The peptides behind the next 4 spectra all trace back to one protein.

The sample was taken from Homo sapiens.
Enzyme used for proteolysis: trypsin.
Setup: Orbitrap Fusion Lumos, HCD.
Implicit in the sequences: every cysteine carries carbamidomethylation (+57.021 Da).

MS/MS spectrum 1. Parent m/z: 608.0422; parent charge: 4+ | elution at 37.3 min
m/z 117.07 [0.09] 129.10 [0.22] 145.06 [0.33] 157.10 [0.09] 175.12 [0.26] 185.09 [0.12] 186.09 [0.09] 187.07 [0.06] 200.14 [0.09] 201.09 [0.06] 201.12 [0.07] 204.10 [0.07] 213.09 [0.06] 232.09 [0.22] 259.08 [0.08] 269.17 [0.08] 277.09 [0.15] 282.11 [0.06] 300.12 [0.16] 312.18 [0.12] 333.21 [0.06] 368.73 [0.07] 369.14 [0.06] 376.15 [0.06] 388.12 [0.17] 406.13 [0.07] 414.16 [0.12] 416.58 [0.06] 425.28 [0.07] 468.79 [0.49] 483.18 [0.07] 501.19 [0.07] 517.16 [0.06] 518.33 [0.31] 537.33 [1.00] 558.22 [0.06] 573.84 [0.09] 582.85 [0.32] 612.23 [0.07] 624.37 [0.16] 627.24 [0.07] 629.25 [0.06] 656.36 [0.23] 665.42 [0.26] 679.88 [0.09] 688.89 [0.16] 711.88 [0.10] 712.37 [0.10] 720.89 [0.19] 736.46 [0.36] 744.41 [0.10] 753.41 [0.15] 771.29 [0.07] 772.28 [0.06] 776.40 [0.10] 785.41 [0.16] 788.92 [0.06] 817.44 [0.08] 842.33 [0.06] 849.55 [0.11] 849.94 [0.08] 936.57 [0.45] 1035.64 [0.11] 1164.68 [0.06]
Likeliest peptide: SGSPSDNSGAEEM(+15.99)EVSLAKPKHR
Reliability: 99%
Explained peaks:
y1+: 175.12
y2+: 312.18
y4+: 537.33
y4++: 269.17
y5+: 665.42
y5++: 333.21
y6+: 736.46
y6++: 368.73
y7+: 849.55
y7++: 425.28
y8+: 936.57
y8++: 468.79
y9+: 1035.64
y9++: 518.33
y10+: 1164.68
y10++: 582.85
y11++: 656.36
y12++: 720.89
y13++: 785.41
b2+: 145.06
b3+: 232.09
y10-H2O++: 573.84
y11-CH4SO++: 624.37
y12-CH4SO++: 688.89
y12-H2O++: 711.88
y12-NH3++: 712.37
y13-CH4SO++: 753.41
y13-H2O++: 776.40
b7-H2O+: 627.24
b9-H2O+: 771.29
b9-NH3+: 772.28
b10-H2O+: 842.33
a2+: 117.07
a3+: 204.10
int. SP-CO: 157.10
int. SP: 185.09
int. AK: 200.14
int. AE: 201.09
int. SL: 201.12
int. EM(+15.99)-H2O: 259.08
int. EM(+15.99): 277.09
int. PSD-H2O: 282.11
int. PSD: 300.12
int. M(+15.99)EV: 376.15
int. EEM(+15.99)-H2O: 388.12
int. EEM(+15.99): 406.13
int. PSDN: 414.16
int. PSDNS: 501.19
int. PSDNSG: 558.22

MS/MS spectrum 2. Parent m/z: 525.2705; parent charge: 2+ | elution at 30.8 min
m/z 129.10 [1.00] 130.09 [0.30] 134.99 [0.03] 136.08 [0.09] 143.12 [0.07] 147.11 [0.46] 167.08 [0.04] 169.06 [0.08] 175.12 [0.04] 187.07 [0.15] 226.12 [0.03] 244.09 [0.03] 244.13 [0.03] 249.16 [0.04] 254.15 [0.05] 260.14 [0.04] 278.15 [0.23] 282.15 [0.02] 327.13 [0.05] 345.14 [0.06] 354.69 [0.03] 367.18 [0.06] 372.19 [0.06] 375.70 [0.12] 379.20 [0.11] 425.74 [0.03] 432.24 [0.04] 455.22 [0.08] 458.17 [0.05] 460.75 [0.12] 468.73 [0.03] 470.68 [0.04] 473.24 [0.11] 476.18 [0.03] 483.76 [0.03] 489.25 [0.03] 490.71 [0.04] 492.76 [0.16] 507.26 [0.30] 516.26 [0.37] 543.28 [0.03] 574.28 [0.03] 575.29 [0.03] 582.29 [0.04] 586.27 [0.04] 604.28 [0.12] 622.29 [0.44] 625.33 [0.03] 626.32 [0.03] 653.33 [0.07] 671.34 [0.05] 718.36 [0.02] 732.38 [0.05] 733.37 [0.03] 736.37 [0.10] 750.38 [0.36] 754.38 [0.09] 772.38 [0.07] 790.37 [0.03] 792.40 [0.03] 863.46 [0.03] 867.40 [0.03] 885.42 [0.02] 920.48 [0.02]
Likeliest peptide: EGIKDGATMK
Reliability: 99%
Explained peaks:
y1+: 147.11
y2+: 278.15
y3+: 379.20
y5+: 507.26
y6+: 622.29
y7+: 750.38
y7++: 375.70
y8+: 863.46
y8++: 432.24
y9+: 920.48
y9++: 460.75
b2+: 187.07
b5+: 543.28
b7+: 671.34
b8+: 772.38
y1-H2O+: 129.10
y1-NH3+: 130.09
y2-H2O+: 260.14
y5-H2O+: 489.25
y6-H2O+: 604.28
y7-H2O+: 732.38
y7-NH3++: 367.18
b2-H2O+: 169.06
b3-H2O+: 282.15
b6-H2O+: 582.29
b7-H2O+: 653.33
b8-H2O+: 754.38
b9-H2O+: 885.42
precursor-H2O++: 516.26
int. DGA: 244.09
int. KD: 244.13
int. DGAT: 345.14
int. KDGA: 372.19

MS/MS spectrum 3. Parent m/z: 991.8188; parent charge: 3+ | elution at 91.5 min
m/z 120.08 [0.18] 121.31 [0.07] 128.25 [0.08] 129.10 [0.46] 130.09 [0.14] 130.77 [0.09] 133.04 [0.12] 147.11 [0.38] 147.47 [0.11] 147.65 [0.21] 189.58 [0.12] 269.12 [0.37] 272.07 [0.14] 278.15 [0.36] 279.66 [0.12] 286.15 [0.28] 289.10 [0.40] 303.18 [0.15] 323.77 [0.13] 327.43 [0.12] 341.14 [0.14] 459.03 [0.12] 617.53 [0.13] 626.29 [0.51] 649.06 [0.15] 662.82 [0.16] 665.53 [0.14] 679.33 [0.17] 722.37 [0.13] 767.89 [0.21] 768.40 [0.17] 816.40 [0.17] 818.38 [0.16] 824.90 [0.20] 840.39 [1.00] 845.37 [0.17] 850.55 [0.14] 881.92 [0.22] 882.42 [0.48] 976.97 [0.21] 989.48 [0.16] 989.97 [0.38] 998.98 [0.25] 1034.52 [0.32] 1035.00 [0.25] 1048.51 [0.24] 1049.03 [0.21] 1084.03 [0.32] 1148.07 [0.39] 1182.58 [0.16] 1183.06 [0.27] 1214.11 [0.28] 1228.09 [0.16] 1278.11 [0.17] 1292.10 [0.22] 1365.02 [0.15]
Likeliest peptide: ERPQDVDQREAPLNNFSVAQCQLMK
Reliability: 99%
Explained peaks:
y1+: 147.11
y2+: 278.15
y5+: 679.33
b2+: 286.15
b5+: 626.29
b7+: 840.39
b11++: 662.82
b13++: 767.89
b14++: 824.90
b15++: 881.92
b17++: 998.98
b18++: 1048.51
b19++: 1084.03
b20++: 1148.07
b21++: 1228.09
b22++: 1292.10
y1-H2O+: 129.10
y1-NH3+: 130.09
b2-NH3+: 269.12
b14-NH3++: 816.40
b17-H2O++: 989.97
int. QC: 289.10
int. PQD: 341.14
F immonium: 120.08
C(cam) immonium: 133.04

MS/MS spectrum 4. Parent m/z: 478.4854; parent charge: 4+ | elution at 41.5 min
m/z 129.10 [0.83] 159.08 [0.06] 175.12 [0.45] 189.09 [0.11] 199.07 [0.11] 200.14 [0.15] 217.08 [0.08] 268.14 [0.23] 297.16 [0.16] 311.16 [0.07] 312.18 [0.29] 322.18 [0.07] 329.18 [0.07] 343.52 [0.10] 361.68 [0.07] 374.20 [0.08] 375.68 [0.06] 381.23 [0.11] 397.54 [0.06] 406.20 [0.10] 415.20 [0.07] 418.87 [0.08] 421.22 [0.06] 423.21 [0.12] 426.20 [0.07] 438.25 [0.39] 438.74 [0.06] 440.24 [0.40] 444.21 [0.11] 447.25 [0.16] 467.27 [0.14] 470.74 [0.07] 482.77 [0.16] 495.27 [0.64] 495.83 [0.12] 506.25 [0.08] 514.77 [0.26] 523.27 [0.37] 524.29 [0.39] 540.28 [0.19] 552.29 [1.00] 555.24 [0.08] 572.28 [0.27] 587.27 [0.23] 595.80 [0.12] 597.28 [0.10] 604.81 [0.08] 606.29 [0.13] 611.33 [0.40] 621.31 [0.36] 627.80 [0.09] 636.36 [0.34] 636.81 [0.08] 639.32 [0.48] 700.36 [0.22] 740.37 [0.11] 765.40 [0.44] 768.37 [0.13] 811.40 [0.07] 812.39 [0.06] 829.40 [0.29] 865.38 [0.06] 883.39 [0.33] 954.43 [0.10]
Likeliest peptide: (-17.03)-QRLGGGSEDAKEIM(+15.99)QHR
Reliability: 99%
Explained peaks:
y1+: 175.12
y2+: 312.18
y3+: 440.24
y4+: 587.27
y5+: 700.36
y6+: 829.40
y6++: 415.20
y8++: 514.77
y8+++: 343.52
y9++: 572.28
y10++: 636.81
b2+: 268.14
b3+: 381.23
b4+: 438.25
b5+: 495.27
b6+: 552.29
b7+: 639.32
b8+: 768.37
b9+: 883.39
b10+: 954.43
b12++: 606.29
y3-NH3+: 423.21
y4-CH4SO+: 523.27
y5-CH4SO+: 636.36
y6-CH4SO+: 765.40
y6-H2O++: 406.20
y7-NH3++: 470.74
y8-CH4SO++: 482.77
y8-NH3++: 506.25
y9-CH4SO++: 540.28
y10-CH4SO++: 604.81
y10-H2O++: 627.80
b4-NH3+: 421.22
b7-H2O+: 621.31
b8-H2O++: 375.68
b9-H2O+: 865.38
b12-H2O++: 597.28
a5+: 467.27
a6+: 524.29
a7+: 611.33
a8+: 740.37
int. SE-CO: 189.09
int. SE-H2O: 199.07
int. AK: 200.14
int. SE: 217.08
int. AKE: 329.18
int. EDAK: 444.21

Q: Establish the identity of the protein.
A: RAC-alpha serine/threonine-protein kinase (AKT1, P31749).

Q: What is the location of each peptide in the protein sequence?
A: ERPQDVDQREAPLNNFSVAQCQLMK (40-64), SGSPSDNSGAEEMEVSLAKPKHR (122-144), EGIKDGATMK (298-307), QRLGGGSEDAKEIMQHR (390-406).

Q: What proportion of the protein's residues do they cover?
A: 16%, that is 75 of 480 residues.